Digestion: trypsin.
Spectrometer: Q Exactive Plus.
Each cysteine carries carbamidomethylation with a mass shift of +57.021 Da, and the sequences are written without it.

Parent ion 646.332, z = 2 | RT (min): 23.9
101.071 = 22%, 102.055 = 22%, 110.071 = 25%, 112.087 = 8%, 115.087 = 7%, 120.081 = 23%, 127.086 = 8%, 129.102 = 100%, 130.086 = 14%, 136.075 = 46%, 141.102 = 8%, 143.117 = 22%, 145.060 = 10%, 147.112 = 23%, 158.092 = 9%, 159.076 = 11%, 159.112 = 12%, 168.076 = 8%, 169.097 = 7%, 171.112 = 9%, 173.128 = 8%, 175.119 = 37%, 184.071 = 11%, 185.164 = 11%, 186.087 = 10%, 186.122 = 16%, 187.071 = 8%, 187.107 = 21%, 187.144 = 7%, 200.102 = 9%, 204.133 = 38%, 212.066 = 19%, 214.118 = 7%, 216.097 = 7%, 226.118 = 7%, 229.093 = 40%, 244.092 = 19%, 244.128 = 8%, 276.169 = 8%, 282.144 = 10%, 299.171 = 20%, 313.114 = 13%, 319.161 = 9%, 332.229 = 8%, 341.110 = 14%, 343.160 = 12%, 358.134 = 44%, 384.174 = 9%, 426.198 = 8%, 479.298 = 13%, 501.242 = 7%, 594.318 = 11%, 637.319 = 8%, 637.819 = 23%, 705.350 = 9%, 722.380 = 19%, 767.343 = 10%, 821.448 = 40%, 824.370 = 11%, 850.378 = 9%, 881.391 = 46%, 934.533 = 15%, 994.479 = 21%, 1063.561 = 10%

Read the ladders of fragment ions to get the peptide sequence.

Since the precursor at m/z 646.332 has charge 2+, its neutral mass is 1290.649 Da.

y ladder (C-terminus first), start = water + proton (19.018):
y1 147.112: +128.094 = K
y2 204.133: +57.021 = G
y3 332.229: +128.096 = K
y4 479.298: +147.069 = F
y5 594.318: +115.020 = D
y6 722.380: +128.062 = Q
y7 821.448: +99.068 = V
y8 934.533: +113.085 = L/I
Last y ion to whole peptide (MH+): 357.12 = an unread stretch

b ions read from the N-terminal end; the starting point is a proton (1.007):
b2 229.093: +228.086 = a gap that may be M + P, or N + N (this step gives no order)
b3 358.134: +129.041 = E

Sequence with mass gaps: [gap 228.086]ELVQDFKGK. Read L as L or I.

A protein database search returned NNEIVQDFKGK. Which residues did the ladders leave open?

NN accounts for the 228.086 gap (calc. 228.086).
Calculated mass 1290.657 Da; observed 1290.649 Da.

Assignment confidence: 0.90
Peaks accounted for:
* 101.071 = Q immonium
* 102.055 = E immonium
* 120.081 = F immonium
* 129.102 = y1-H2O+
* 130.086 = y1-NH3+
* 147.112 = y1+
* 186.122 = y2-H2O+
* 187.107 = y2-NH3+
* 204.133 = y2+
* 212.066 = b2-NH3+
* 229.093 = b2+
* 332.229 = y3+
* 341.110 = b3-NH3+
* 343.160 = int. VQD
* 358.134 = b3+
* 479.298 = y4+
* 594.318 = y5+
* 637.819 = parent-NH3++
* 705.350 = y6-NH3+
* 722.380 = y6+
* 821.448 = y7+
* 934.533 = y8+